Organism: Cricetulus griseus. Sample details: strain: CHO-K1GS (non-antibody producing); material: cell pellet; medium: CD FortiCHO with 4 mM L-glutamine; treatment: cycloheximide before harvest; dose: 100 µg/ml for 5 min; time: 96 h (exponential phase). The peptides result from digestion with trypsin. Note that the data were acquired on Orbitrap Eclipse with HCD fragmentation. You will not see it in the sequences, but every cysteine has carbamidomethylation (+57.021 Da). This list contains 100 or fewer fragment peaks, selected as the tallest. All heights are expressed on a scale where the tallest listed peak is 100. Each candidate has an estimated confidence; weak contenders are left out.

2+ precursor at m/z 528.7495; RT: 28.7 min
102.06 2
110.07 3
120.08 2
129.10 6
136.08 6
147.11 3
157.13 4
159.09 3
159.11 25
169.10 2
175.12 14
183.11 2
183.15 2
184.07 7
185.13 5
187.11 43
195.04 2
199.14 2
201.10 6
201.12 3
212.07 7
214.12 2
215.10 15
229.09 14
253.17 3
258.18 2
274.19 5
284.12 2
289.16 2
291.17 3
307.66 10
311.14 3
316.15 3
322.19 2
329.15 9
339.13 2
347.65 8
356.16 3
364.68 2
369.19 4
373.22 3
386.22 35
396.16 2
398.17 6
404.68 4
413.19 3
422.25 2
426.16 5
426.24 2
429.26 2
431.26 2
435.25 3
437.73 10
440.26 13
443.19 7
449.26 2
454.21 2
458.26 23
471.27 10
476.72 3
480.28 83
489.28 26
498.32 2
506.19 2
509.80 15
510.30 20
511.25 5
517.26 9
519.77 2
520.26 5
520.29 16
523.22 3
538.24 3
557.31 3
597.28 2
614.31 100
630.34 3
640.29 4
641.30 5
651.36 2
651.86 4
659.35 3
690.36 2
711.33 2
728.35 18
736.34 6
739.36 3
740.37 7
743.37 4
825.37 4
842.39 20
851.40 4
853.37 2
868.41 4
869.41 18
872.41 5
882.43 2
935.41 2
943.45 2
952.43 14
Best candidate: DVNNPMPNR, probability 99%
Molecular formula: C42H69N15O15S
Precursor error: +2.5 ppm
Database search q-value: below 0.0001
Protein match: Polypeptide N-acetylgalactosaminyltransferase (Galnt7, A0A8C2LPC3)
Protein's organism: Cricetulus griseus
Neutral mass: 1055.484 Da
Peak identities:
175.12 → y1
289.16 → y2
386.22 → y3
517.26 → y4
614.31 → y5
307.66 → y5(2+)
728.35 → y6
364.68 → y6(2+)
842.39 → y7
215.10 → b2
329.15 → b3
443.19 → b4
369.19 → y3-NH3
597.28 → y5-NH3
711.33 → y6-NH3
825.37 → y7-NH3
413.19 → y7-NH3(2+)
311.14 → b3-H2O
426.16 → b4-NH3
523.22 → b5-NH3
187.11 → a2
Probably co-isolated: SVEVEGYGSK (2+, m/z 527.76): y1 147.11, y3 291.17, b3 316.15, y5 511.25, y6 640.29, y7 739.36, y8 868.41